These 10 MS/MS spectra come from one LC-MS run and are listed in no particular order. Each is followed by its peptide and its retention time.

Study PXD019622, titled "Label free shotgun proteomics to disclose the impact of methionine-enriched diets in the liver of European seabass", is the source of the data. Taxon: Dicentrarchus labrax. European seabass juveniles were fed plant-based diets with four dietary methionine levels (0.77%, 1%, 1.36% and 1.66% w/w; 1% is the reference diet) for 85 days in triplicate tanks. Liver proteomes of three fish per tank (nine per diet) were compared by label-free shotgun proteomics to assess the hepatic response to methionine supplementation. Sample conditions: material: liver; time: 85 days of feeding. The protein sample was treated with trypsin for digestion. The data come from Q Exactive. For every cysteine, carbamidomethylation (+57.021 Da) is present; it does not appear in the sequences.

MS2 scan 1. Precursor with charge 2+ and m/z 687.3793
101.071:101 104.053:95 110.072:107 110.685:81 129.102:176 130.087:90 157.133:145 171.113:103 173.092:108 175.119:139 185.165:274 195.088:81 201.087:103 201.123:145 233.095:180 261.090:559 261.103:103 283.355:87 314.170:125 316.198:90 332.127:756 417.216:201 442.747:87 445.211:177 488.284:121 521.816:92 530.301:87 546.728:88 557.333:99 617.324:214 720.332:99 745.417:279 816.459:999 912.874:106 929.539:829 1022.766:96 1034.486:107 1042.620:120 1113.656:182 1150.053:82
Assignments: y1 +R (175.119), y4 +ELA (488.284), y5 +E (617.324), y6 +K (745.417), y7 +A (816.459), y8 +I (929.539), y9 +I (1042.620), y9++ (521.816), y10 +A (1113.656), y10++ (557.333), b2 +ME (261.090), b3 +A (332.127), b4 +I (445.211), a2 (233.095), a4 (417.216), int EA-CO (173.092), int EA (201.087), int EAI (314.170), M immonium (104.053)
ID: MEAIIAKEELAR [99%]
Retention time: 50.0 min

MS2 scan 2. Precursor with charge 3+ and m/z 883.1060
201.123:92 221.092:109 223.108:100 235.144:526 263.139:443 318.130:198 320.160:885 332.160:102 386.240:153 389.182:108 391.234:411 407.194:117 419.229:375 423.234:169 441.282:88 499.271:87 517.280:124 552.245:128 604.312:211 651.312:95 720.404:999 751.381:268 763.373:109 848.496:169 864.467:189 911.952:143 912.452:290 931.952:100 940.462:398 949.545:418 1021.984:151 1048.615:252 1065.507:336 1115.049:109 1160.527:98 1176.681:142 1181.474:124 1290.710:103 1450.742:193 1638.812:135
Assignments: y3 +FTR (423.234), y6 +PTV (720.404), y7 +K (848.496), y8 +T (949.545), y9 +V (1048.615), y10 +Q (1176.681), y11 +N (1290.710), y12 +C (1450.742), y14 +GM (1638.812), y16++ +PS (911.952), y17++ +G (940.462), y18++ +Y (1021.984), y19++ +S (1065.507), y20++ +V (1115.049), b2 +VY (263.139), b3 +G (320.160), b4 +V (419.229), y17-NH3++ (931.952), a2 (235.144), a4 (391.234), int VT (201.123), int YG (221.092), int VSYG (407.194), y16++ isotope (912.452)
ID: VYGVVSYGPSGMCNQVTKPTVFTR [99%]
Retention time: 86.3 min

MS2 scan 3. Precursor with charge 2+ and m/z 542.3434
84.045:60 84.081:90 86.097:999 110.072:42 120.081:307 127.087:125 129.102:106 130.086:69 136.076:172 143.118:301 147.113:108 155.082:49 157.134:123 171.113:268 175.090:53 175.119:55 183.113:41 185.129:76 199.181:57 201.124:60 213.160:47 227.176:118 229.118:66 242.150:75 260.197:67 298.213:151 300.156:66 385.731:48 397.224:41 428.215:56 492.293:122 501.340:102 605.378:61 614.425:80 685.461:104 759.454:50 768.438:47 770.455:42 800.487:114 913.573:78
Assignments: y1 +K (147.113), y2 +L (260.197), y5 +GAL (501.340), y6 +L (614.425), y7 +A (685.461), y8 +D (800.487), y9 +L (913.573), b2 +VA (171.113), y1-H2O (129.102), y1-NH3 (130.086), a2 (143.118), int AL-CO (157.134), int AL (185.129), int LL-CO (199.181), int LD-CO (201.124), int LL (227.176), int LD (229.118), int ALG (242.150), int ALL (298.213), int ALD (300.156), K-NH3 immonium (84.081), L/I immonium (86.097)
ID: VALDALGALLK [99%]
Retention time: 125.2 min

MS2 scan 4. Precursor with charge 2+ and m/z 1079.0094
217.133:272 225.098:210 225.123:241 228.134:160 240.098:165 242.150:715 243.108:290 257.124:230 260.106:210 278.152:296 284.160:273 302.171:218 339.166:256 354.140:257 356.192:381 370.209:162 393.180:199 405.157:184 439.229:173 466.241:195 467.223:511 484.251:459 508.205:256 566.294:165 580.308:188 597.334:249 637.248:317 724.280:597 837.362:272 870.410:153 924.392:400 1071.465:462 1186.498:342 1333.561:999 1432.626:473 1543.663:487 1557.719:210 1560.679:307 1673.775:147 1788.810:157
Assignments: y2 +MK (278.152), y3 +D (393.180), y4 +D (508.205), y5 +E (637.248), y6 +S (724.280), y7 +L (837.362), y8 +S (924.392), y9 +F (1071.465), y10 +D (1186.498), y11 +F (1333.561), y12 +V (1432.626), y13 +Q (1560.679), y14 +L (1673.775), b2 +IQ (242.150), b3 +Q (370.209), b4 +N (484.251), b5 +L (597.334), y13-NH3 (1543.663), b2-NH3 (225.123), b4-H2O (466.241), b4-NH3 (467.223), b5-NH3 (580.308), int NL (228.134), int QN (243.108), int QQ (257.124), int QNL (356.192)
ID: IQQNLQVFDFSLSEDDMK [99%]
Retention time: 129.3 min

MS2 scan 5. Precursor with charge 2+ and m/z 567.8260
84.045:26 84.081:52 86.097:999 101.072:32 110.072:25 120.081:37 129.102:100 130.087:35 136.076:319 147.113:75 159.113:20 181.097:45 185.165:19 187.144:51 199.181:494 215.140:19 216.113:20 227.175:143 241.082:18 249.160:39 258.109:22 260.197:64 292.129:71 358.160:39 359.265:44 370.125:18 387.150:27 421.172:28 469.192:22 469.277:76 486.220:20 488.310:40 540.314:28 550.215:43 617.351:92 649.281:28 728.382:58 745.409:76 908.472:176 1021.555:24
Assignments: y1 +K (147.113), y2 +L (260.197), y3 +V (359.265), y4 +E (488.310), y5 +E (617.351), y6 +Q (745.409), y7 +Y (908.472), y8 +L (1021.555), b2 +LL (227.175), y1-H2O (129.102), y1-NH3 (130.087), y6-NH3 (728.382), a2 (199.181), int QE (258.109), int YQ (292.129), int EEV (358.160), int QEE (387.150), int YQE (421.172), int QEEV (486.220), int YQEE (550.215), E-H2O immonium (84.045), K-NH3 immonium (84.081), L/I immonium (86.097), Q immonium (101.072), Y immonium (136.076)
ID: LLYQEEVLK [99%]
Retention time: 68.4 min

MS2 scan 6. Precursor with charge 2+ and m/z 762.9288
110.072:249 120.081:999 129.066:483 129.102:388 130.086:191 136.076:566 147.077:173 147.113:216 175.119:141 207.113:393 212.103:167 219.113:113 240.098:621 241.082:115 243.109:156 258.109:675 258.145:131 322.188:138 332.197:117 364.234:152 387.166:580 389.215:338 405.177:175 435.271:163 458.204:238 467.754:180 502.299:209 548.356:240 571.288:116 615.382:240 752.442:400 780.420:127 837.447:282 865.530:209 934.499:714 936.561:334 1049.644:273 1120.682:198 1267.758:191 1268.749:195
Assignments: y1 +K (147.113), y3 +NQ (389.215), y4 +I (502.299), y5 +L (615.382), y6 +H (752.442), y7 +L (865.530), y8 +A (936.561), y9 +L (1049.644), y10 +A (1120.682), y11 +F (1267.758), b2 +EQ (258.109), b3 +F (405.177), y1-H2O (129.102), y1-NH3 (130.086), y2-NH3 (258.145), b2-H2O (240.098), b2-NH3 (241.082), b3-H2O (387.166), b4-H2O (458.204), b5-H2O (571.288), int FA (219.113), int NQ (243.109), int ALH (322.188), int FAL (332.197), int LHL (364.234), int LALH (435.271), H immonium (110.072), F immonium (120.081)
ID: EQFALALHLINQK [99%]
Retention time: 96.9 min

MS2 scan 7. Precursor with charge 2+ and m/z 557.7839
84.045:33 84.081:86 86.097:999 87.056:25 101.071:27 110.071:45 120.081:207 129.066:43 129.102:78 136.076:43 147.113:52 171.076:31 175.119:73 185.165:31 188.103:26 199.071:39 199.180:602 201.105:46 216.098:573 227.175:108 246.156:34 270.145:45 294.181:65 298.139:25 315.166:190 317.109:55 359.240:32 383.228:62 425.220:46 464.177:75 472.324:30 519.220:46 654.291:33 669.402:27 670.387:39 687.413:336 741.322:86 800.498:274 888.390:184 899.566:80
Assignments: y1 +K (147.113), y2 +F (294.181), y3 +M (425.220), y5 +ND (654.291), y6 +S (741.322), y7 +F (888.390), b2 +LI (227.175), y1-H2O (129.102), a2 (199.180), int SND (317.109), int FSND (464.177), K-NH3 immonium (84.081), L/I immonium (86.097), N immonium (87.056), F immonium (120.081)
ID: LIFSNDMFK [99%]
Probable co-eluting peptide: TNVIQSLLAR, charge 2, m/z 557.83; its peaks: y1 (175.119), b2 (216.098), y2 (246.156), b3 (315.166), y3 (359.240), y4 (472.324), y6 (687.413), y7 (800.498), y8 (899.566)
Retention time: 102.8 min

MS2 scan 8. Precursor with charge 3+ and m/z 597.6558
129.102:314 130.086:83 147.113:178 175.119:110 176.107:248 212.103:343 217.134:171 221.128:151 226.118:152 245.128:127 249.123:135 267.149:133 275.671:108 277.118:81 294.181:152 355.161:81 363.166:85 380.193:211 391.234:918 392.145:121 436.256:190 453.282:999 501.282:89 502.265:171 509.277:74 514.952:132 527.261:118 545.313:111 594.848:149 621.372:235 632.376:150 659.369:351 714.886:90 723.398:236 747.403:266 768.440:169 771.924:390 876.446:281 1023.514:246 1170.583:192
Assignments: y1 +K (147.113), y2 +F (294.181), y3 +P (391.234), y5 +LQ (632.376), y6 +D (747.403), y7 +E (876.446), y8 +F (1023.514), y9 +F (1170.583), b4 (453.282), b5++ +P (275.671), b6 +A (621.372), b7 +F (768.440), y1-H2O (129.102), y1-NH3 (130.086), y4-H2O (501.282), y4-NH3 (502.265), b4-NH3 (436.256), int PN (212.103), int PF-CO (217.134), int QP (226.118), int PF (245.128), int FE-CO (249.123), int FE (277.118), int PNPA (380.193), int FED (392.145), int PNPAF (527.261)
ID: KIPNPAFFEDLQPFK [99%]
Retention time: 115.9 min

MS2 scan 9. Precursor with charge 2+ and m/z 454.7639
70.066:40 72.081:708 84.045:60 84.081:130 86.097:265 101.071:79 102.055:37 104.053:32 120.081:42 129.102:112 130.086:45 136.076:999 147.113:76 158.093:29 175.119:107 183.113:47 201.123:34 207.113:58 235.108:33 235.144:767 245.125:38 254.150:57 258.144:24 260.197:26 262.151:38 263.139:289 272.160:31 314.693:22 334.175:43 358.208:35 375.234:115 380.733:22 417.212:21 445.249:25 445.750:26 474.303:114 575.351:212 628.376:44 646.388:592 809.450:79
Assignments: y1 +R (175.119), y2 +S (262.151), y3 +L (375.234), y4 +V (474.303), y5 +T (575.351), y6 +A (646.388), y7 +Y (809.450), b2 +VY (263.139), b3 +A (334.175), y1-NH3 (158.093), y3-NH3 (358.208), y6-H2O (628.376), y6-H2O++ (314.693), b4-H2O (417.212), a2 (235.144), int TV-H2O (183.113), int TV (201.123), int YA-CO (207.113), int YA (235.108), int ATV-H2O (254.150), int ATV (272.160), V immonium (72.081), L/I immonium (86.097), Y immonium (136.076)
ID: VYATVLSR [99%]
Retention time: 41.8 min

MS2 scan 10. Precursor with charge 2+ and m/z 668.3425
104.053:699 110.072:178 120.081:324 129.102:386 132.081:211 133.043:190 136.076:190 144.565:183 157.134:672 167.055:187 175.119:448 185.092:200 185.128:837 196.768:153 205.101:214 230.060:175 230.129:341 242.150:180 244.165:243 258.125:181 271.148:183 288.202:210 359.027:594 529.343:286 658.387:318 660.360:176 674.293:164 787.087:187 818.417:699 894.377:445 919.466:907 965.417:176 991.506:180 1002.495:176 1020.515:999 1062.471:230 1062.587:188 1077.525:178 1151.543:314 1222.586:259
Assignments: y1 +R (175.119), y2 +I (288.202), y4 +QI (529.343), y5 +E (658.387), y6 +C (818.417), y7 +T (919.466), y8 +T (1020.515), y9 +M (1151.543), y10 +A (1222.586), b2 +IA (185.128), y8-H2O (1002.495), a2 (157.134), int QI (242.150), M immonium (104.053), C(cam) immonium (133.043)
ID: IAMTTCEQIIR [99%]
Probable co-eluting peptide: CDPAGYYCGFK, charge 2, m/z 669.27; its peaks: y5 (674.293), y7 (894.377), y8 (965.417), y9 (1062.471)
Retention time: 62.0 min